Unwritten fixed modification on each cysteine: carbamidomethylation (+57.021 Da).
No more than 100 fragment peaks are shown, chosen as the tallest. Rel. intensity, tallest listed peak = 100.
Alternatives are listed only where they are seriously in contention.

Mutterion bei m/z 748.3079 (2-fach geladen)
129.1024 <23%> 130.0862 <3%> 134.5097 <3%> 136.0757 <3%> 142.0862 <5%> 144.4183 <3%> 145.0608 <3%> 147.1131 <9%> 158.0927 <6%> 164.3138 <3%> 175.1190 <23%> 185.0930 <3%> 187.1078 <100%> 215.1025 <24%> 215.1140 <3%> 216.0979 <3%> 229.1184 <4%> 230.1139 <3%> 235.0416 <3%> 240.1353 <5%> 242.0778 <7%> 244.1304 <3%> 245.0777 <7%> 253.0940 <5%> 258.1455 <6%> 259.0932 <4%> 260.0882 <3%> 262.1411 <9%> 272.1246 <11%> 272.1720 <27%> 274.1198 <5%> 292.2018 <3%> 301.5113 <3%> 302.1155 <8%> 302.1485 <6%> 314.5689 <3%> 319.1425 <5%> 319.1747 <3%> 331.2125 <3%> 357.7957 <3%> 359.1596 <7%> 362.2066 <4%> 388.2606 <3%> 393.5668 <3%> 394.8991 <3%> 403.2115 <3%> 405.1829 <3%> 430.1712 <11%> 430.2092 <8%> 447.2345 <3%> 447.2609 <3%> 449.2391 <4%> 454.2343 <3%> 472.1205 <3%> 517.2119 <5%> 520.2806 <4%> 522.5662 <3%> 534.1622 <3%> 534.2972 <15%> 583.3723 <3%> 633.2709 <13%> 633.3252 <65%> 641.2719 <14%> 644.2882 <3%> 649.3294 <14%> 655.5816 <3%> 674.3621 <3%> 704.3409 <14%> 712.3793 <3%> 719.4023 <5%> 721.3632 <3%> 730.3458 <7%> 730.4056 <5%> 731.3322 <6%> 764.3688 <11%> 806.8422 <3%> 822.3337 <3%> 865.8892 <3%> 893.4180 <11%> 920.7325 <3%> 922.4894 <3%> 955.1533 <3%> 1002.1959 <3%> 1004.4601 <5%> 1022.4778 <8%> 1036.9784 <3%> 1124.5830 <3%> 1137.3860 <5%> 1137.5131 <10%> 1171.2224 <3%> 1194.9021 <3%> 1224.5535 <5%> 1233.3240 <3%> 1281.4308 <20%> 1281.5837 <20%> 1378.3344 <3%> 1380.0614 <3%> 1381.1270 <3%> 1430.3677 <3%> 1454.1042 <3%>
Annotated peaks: 147.1131 [y1 +K]; 262.1411 [y2 +D]; 447.2609 [y4 +GK]; 534.2972 [y5 +S]; 649.3294 [y6 +D]; 641.2719 [y12 2+]; 215.1025 [b2 +DV]; 272.1246 [b3 +G]; 359.1596 [b4 +S]; 129.1024 [y1-H2O]; 130.0862 [y1-NH3]; 187.1078 [a2]; 244.1304 [a3]; 242.0778 [internal GSD-H2O]; 260.0882 [internal GSD]
First choice: DVGSDEEDDSGKDK
Est. probability: 99%
Not ruled out: -
Calculated mass: 1494.5958 Da; Precursor error: +3.6 ppm; Backbone bonds with an ion: 8 of 13

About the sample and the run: Organism of origin: Homo sapiens. Conditions of this sample: clinical group: histologically normal; time: adult; material: adrenal gland; extract: SDS-PAGE gel protein fractionation; method: gel fractionation, LTQ Orbitrap Elite; fraction: 09. The fragmentation method was HCD.